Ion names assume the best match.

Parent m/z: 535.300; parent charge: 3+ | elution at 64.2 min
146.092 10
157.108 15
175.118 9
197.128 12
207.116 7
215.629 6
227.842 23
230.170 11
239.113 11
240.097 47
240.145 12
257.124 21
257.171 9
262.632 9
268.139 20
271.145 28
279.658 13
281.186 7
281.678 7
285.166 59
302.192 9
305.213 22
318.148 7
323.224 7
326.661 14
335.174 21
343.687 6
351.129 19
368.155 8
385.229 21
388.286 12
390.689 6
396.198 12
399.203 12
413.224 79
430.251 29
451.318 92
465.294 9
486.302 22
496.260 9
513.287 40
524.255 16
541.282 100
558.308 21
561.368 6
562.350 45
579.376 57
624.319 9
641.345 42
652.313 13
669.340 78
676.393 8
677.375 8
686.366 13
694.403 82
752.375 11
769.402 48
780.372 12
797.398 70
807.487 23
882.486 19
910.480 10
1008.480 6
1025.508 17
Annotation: 451.318 is y1, 579.376 is y2, 694.403 is y3, 807.487 is y4, 285.166 is b2, 413.224 is b3, 207.116 is b3++, 541.282 is b4, 271.145 is b4++, 669.340 is b5, 335.174 is b5++, 797.398 is b6, 399.203 is b6++, 910.480 is b7, 1025.508 is b8, 561.368 is y2-H2O, 562.350 is y2-NH3, 281.678 is y2-NH3++, 676.393 is y3-H2O, 677.375 is y3-NH3, 268.139 is b2-NH3, 396.198 is b3-NH3, 524.255 is b4-NH3, 262.632 is b4-NH3++, 652.313 is b5-NH3, 326.661 is b5-NH3++, 780.372 is b6-NH3, 390.689 is b6-NH3++, 1008.480 is b8-NH3, 257.171 is a2, 385.229 is a3, 513.287 is a4, 641.345 is a5, 769.402 is a6, 882.486 is a7, 257.124 is int QQ, 305.213 is whole tag
ID: RQQQQQLDQK(+304.21)
Conf.: 99%
Modifications: a TMTpro tag on K10; Elemental formula: C60[13C]7H115N21[15N]2O22; Share of listed intensity explained: 76%; Bond coverage: 8 of 9; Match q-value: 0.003; Species: Homo sapiens; Precursor neutral mass: 1602.878 Da; Residues the ladder does not order: R1-Q2

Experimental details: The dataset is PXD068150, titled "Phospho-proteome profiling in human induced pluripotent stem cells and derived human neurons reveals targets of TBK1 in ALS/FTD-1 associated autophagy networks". The sample was obtained from Homo sapiens. Cell pellets lysed in guanidine HCl, reduced, alkylated, LysC/trypsin digested, TMTpro 18-plex labelled and pooled; TiO2 phosphopeptide enrichment with flow-through kept; high-pH reversed-phase fractionation; Orbitrap LC-MS/MS with HCD MS2. Digest: trypsin. Fragmentation was carried out by HCD.